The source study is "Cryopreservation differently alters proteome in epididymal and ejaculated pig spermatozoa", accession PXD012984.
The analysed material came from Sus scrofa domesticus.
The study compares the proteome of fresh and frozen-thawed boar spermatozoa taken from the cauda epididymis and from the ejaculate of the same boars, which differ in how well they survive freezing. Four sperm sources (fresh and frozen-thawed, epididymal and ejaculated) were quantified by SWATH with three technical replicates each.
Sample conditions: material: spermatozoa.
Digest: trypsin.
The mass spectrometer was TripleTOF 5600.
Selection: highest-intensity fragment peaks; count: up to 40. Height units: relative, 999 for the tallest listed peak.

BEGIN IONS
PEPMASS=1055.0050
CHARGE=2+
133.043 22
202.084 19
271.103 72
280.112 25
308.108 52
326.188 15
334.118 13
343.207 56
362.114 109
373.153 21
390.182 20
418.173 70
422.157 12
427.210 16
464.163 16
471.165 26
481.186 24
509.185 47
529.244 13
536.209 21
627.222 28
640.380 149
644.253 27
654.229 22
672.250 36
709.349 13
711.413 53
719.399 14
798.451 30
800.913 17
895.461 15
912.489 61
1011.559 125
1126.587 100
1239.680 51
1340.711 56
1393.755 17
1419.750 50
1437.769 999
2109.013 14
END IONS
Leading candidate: SNC(+57.02)FYPTLDVNSAPSLPAR (secure)
Modifications: carbamidomethylation on C3
Error: -2.0 ppm
Bonds covered: 13 of 18
Explained peaks: 1437.77 y14, 640.38 y6, 1011.56 y10, 362.11 b3, 1126.59 y11, 912.49 y9, 343.21 y3, 1340.71 y13, 711.41 y7, 308.11 int. C(+57.02)F, 1239.68 y12, 1419.75 y14-H2O, 509.19 b4, 672.25 b5, 798.45 y8, 644.25 a5, 280.11 int. C(+57.02)F-CO, 481.19 a4, 133.04 immonium C(cam), 654.23 b5-H2O, 202.08 b2, 800.91 y15^2, 326.19 y3-NH3, 895.46 y9-NH3, 719.40 y14^2, 2109.01 parent, 334.12 a3